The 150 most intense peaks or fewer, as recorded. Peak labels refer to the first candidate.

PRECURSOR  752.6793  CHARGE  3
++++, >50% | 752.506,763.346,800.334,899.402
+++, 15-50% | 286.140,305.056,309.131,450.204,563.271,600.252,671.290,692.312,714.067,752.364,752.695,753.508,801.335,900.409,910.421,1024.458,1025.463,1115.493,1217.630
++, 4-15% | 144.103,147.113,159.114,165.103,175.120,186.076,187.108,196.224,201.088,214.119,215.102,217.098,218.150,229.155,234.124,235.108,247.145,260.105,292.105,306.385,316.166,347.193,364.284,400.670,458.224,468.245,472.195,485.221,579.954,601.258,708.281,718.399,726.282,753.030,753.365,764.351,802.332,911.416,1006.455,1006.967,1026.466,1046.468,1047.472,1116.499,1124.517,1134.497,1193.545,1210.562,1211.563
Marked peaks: 147.113 (y1+), 218.150 (y2+), 347.193 (y3+), 563.271 (y5+), 692.312 (y6+), 763.346 (y7+), 910.421 (y8+), 1024.458 (y9+), 1210.562 (y11+), 309.131 (b2+), 472.195 (b3+), 600.252 (b4+), 671.290 (b5+), 800.334 (b6+), 400.670 (b6++), 899.402 (b7+), 450.204 (b7++), 1046.468 (b8+), 458.224 (y4-H2O+), 1006.455 (y9-H2O+), 1193.545 (y11-NH3+), 292.105 (b2-NH3+), 1115.493 (b9-H2O+), 159.114 (internal SV-CO), 187.108 (internal SV), 201.088 (internal AE), 214.119 (internal VN), 217.098 (internal FS-H2O), 235.108 (internal FS), 247.145 (internal VF), 601.258 (b4+ 13C), 764.351 (y7+ 13C), 801.335 (b6+ 13C), 802.332 (b6+ 13C2), 900.409 (b7+ 13C), 911.416 (y8+ 13C), 1025.463 (y9+ 13C), 1026.466 (y9+ 13C2), 1047.472 (b8+ 13C), 1116.499 (b9-H2O+ 13C), 1211.563 (y11+ 13C)
First choice: [Carbamidomethyl]-NHYQAEVFSVNFAESEEAK - low, 45%; else NH[Carbamidomethyl]YQAEVFSVNFAESEEAK - very low, 25%; else anything else - very low, 30%
Localization is not certain.
Neutral mass: 2255.016 Da

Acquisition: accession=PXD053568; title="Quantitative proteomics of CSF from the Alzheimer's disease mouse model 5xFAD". Organism of origin: Mus musculus. The sample: material: cerebrospinal fluid. Proteolysis was carried out with trypsin. Instrument and fragmentation method: Q Exactive HF, HCD.